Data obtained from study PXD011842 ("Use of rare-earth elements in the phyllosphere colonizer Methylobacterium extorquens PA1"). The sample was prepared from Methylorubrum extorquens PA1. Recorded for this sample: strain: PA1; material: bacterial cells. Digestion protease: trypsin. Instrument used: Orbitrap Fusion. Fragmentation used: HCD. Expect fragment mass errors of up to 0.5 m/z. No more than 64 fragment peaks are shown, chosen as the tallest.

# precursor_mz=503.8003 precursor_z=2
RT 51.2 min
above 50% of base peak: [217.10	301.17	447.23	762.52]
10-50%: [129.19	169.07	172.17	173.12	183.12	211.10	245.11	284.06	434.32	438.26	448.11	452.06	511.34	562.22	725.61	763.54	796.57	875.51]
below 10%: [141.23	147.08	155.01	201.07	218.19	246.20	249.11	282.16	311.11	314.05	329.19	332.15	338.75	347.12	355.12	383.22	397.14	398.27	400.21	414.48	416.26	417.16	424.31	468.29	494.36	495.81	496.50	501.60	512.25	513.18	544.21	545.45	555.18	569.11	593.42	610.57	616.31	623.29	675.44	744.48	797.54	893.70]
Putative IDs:
1. LPADVPLPGK, 0.99
Molecular formula: C47H79N11O13 | Monoisotopic mass: 1005.5859 Da | Backbone bonds with an ion: 8 of 9 | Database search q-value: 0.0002 | Source protein: Large ribosomal subunit protein uL3 (rplC, A9W4Q1) | Position in protein: 212-221 | Stretches of unproven order: P8-G9
Explained peaks:
- 129.19: y1-H2O
- 147.08: y1
- 183.12: a2
- 211.10: b2
- 282.16: b3
- 301.17: y3
- 414.48: y4
- 447.23: y9++
- 468.29: a5
- 494.36: y5-NH3
- 496.50: b5
- 511.34: y5
- 512.25: y5 iso1
- 610.57: y6
- 725.61: y7
- 796.57: y8
- 797.54: y8 iso1
- 875.51: y9-H2O
- 893.70: y9